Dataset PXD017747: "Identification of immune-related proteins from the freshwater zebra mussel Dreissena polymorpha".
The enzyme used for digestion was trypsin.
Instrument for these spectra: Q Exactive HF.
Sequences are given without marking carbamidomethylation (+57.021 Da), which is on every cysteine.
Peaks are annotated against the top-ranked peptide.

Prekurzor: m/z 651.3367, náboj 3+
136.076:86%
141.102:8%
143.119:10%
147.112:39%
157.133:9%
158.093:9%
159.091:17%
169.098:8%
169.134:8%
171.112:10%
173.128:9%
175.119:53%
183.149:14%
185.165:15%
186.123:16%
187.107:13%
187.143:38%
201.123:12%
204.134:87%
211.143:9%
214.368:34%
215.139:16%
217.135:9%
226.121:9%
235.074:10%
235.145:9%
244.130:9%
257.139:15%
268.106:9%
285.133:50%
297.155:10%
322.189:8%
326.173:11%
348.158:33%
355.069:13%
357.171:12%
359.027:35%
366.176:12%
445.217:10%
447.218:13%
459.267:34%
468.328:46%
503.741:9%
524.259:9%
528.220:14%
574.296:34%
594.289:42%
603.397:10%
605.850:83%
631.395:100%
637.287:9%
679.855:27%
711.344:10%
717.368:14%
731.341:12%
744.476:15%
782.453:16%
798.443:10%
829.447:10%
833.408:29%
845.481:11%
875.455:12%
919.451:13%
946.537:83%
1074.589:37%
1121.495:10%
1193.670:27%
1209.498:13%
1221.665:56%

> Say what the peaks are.
147.11 [y1 +K] | 204.13 [y2 +G] | 447.22 [y5 +AGD] | 594.29 [y6 +F] | 731.34 [y7 +H] | 366.18 [y7++] | 503.74 [y10++ +AGF] | 1121.50 [y11 +D] | 468.33 [b4] | 631.40 [b5 +Y] | 744.48 [b6 +I] | 946.54 [b8 +SD] | 1074.59 [b10 +AG] | 1221.67 [b11 +F] | 679.86 [b12++ +H] | 186.12 [y2-H2O] | 187.11 [y2-NH3] | 357.17 [y7-H2O++] | 603.40 [a5] | 1193.67 [a11] | 173.13 [internal IS-CO] | 201.12 [internal IS] | 257.14 [internal FH-CO] | 285.13 [internal FH] | 136.08 [immonium Y]

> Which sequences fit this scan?
RVLVYISDAGFHFAGDGK, 99%

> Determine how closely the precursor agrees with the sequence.
Error in ppm: -3.5 (calculated m/z 651.3390).